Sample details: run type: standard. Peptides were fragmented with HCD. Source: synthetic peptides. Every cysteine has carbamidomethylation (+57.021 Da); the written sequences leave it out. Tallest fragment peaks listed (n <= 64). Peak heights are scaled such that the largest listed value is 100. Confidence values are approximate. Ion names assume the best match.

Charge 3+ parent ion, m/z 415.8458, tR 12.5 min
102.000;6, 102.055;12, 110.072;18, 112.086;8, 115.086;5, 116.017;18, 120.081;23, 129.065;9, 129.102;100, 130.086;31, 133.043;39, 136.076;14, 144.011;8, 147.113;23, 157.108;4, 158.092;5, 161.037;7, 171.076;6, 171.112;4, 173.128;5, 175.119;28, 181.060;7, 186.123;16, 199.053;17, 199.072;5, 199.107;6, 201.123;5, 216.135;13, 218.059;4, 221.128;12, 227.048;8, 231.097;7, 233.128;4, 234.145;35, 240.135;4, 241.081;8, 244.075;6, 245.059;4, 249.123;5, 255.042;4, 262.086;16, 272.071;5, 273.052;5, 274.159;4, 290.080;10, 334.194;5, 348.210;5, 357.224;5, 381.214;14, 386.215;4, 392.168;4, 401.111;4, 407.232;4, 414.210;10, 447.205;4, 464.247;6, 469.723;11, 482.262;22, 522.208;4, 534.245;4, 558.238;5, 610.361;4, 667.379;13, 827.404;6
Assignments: y1 +K (147.113), y2 +S (234.145), y3 +F (381.214), y4 +T (482.262), y5 +K (610.361), y6 +G (667.379), y6^2+ (334.194), y7 +C (827.404), y7^2+ (414.210), b2 +CE (290.080), y1-H2O (129.102), y1-NH3 (130.086), y2-H2O (216.135), y4-H2O (464.247), y8-H2O^2+ (469.723), y9-H2O^2+ (534.245), b2-H2O (272.071), b3-H2O (401.111), a1 (133.043), a2 (262.086), int GK (186.123), int CG (218.059), int TF-CO (221.128), int TF (249.123), int CGKT (447.205), E immonium (102.055), F immonium (120.081)
Candidates, best first:
  CEECGKTFSK [firm]
Formula: C50H80N14O19S2 | Precursor mass error: -0.8 ppm | Intensity explained: 63% | Precursor neutral mass: 1244.516 Da | Residues whose order the peaks leave open: C1-E2